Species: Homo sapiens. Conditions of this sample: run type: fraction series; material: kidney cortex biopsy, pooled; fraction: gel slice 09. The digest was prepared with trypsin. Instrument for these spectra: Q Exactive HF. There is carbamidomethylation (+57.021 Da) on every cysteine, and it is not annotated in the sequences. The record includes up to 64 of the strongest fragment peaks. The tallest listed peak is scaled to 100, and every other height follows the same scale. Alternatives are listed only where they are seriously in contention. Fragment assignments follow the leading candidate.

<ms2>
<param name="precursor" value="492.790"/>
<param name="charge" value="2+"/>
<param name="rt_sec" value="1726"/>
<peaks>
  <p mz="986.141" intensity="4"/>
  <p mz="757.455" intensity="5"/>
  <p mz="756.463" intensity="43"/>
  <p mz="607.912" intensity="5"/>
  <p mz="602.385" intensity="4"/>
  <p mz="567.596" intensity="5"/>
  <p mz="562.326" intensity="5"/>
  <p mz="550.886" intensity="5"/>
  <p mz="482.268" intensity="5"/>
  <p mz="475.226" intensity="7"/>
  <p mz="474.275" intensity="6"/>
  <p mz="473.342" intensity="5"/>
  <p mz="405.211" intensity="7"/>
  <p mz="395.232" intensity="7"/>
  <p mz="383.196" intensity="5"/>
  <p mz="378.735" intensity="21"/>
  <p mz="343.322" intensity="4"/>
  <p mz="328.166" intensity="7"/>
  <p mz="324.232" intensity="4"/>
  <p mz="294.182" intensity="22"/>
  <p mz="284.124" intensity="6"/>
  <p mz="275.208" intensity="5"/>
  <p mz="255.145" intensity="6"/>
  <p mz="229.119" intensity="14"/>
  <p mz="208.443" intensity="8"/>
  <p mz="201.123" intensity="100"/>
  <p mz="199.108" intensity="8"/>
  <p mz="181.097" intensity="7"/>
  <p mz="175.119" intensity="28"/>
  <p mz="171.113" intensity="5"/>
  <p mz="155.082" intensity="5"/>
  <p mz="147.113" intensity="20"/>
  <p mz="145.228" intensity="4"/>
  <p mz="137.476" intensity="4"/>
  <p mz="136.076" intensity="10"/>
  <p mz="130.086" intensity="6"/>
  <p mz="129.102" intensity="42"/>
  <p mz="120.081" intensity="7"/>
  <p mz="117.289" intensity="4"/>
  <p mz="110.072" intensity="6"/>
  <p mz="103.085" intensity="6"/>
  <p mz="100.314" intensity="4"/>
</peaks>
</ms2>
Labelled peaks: 147.113 y1, 275.208 y2, 473.342 y4, 602.385 y5, 756.463 y7, 378.735 y7++, 229.119 b2, 383.196 b4, 129.102 y1-H2O, 130.086 y1-NH3, 201.123 a2, 155.082 int. GP, 171.113 int. IG, 284.124 int. GPE
Interpretation: DIGPEVVKK
Confidence: near certain, 99%
PTMs: none; Formula: C44H77N11O14; Monoisotopic mass: 983.5651 Da; Share of listed intensity explained: 59%; Bond coverage: 5 of 8; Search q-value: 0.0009; Protein match: Peroxisomal multifunctional enzyme type 2 (HSD17B4, P51659); Position in protein: 637-645; Protein's organism: Homo sapiens; Neutral mass: 983.565 Da